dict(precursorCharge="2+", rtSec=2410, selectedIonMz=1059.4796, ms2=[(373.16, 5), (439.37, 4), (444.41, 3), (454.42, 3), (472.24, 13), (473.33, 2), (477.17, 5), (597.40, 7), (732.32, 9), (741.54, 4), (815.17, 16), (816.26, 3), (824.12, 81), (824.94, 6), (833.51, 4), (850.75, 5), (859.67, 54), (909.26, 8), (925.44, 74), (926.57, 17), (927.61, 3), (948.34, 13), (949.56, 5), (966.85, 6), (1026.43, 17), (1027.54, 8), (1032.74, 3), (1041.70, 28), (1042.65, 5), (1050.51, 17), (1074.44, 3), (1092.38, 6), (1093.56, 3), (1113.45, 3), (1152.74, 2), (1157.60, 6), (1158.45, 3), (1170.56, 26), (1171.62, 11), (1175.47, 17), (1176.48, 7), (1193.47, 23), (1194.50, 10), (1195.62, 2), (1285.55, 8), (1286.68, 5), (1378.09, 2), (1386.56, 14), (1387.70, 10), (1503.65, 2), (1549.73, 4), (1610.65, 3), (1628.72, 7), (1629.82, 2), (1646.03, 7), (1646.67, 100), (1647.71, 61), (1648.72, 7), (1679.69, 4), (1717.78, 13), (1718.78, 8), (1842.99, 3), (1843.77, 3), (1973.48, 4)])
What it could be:
  VSDVAPYTDGSTPSGSSAYEK (confidence 99%)
Chemical formula: C90H136N22O37
Calculated monoisotopic mass: 2116.9437 Da
Error: +0.5 ppm
Protein match: Pyruvate:ferredoxin oxidoreductase (SAMN02745229_01393, A0A1M5XY24)
Position in protein: 661-681
Organism: Butyrivibrio fibrisolvens
Annotated peaks:
mz,ion
439.37,y_3 +YEK
597.40,y_5 +SA
925.44,y_9
1026.43,y_10 +T
1113.45,y_11 +S
1170.56,y_12 +G
1285.55,y_13 +D
1386.56,y_14 +T
1549.73,y_15 +Y
1646.67,y_16 +P
824.12,y_16²⁺
1717.78,y_17 +A
859.67,y_17²⁺
472.24,b_5
732.32,b_7 +PY
833.51,b_8 +T
948.34,b_9 +D
1092.38,b_11 +GS
1193.47,b_12 +T
1679.69,b_18
1628.72,y_16-H2O
1074.44,b_11-H2O
1175.47,b_12-H2O
1503.65,b_16-H2O
373.16,a_4
1050.51,p-H2O²⁺
473.33,b_5 M+1
926.57,y_9 M+1
1027.54,y_10 M+1
1093.56,b_11 M+1
1171.62,y_12 M+1
1194.50,b_12 M+1
1286.68,y_13 M+1
1387.70,y_14 M+1
1629.82,y_16-H2O M+1
1647.71,y_16 M+1
1718.78,y_17 M+1

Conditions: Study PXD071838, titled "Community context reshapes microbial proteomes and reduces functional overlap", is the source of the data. Peptides were generated by digestion with trypsin. The spectra were recorded with CID fragmentation. The fragment scans are low resolution (about ±0.5 m/z).